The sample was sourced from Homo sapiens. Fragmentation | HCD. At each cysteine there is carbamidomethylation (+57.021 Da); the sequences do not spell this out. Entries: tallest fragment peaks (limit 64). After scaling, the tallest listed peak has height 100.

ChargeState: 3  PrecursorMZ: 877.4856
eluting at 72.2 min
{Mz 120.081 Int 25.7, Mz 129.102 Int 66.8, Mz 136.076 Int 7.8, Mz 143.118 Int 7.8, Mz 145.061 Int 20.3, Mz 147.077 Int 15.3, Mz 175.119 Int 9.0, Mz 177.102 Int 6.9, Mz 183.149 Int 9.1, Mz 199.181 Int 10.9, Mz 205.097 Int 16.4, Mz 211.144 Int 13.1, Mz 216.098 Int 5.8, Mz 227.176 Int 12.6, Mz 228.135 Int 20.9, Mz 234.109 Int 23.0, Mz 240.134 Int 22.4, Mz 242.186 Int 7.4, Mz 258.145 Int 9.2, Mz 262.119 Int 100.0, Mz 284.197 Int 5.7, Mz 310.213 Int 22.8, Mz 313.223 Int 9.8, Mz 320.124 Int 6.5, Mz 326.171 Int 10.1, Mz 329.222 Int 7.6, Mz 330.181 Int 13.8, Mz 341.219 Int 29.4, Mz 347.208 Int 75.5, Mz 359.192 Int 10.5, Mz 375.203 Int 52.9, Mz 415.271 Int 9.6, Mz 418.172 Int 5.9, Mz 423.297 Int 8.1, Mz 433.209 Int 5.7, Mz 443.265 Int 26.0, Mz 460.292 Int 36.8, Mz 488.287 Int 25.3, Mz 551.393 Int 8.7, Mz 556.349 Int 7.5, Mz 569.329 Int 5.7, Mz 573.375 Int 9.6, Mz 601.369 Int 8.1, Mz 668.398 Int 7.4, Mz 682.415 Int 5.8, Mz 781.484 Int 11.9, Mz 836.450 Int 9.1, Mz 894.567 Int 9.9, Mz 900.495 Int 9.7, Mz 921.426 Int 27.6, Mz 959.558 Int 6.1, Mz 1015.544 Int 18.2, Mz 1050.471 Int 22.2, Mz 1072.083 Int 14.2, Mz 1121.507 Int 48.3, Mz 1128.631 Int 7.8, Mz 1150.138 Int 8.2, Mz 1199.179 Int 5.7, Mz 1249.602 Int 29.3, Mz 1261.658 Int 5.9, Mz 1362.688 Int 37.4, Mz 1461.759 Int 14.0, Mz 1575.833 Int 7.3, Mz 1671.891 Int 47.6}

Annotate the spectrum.
147.077 = y2 +GA | 234.109 = y3 +S | 921.426 = y9 | 1050.471 = y10 +E | 1121.507 = y11 +A | 1249.602 = y12 +K | 1362.688 = y13 +L | 1461.759 = y14 +V | 1671.891 = y16 +PI | 836.450 = y16(2+) | 900.495 = y17(2+) +K | 1015.544 = y19(2+) +TE | 1072.083 = y20(2+) +L | 1128.631 = y21(2+) +L | 205.097 = b2 +FG | 262.119 = b3 +G | 375.203 = b4 +L | 488.287 = b5 +L | 601.369 = b6 +L | 959.558 = b9 +TEK | 1199.179 = b22(2+) | 216.098 = y3-H2O | 682.415 = b13-H2O(2+) | 177.102 = a2 | 347.208 = a4 | 460.292 = a5 | 573.375 = a6 | 145.061 = int SG | 183.149 = int PI-CO | 199.181 = int LL-CO | 211.144 = int PI | 227.176 = int LL | 228.135 = int GGL | 240.134 = int EK-H2O | 242.186 = int LK | 258.145 = int EK | 284.197 = int GLL | 310.213 = int PIV | 313.223 = int LKA | 341.219 = int GGLL | 359.192 = int TEK | 423.297 = int PIVL | 551.393 = int PIVLK | 120.081 = imm F

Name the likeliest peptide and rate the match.
FGGLLLTEKPIVLKAESRDETVSGA
Conf.: 0.99

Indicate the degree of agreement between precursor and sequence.
That is an error of +0.9 ppm, since the calculated m/z is 877.4848.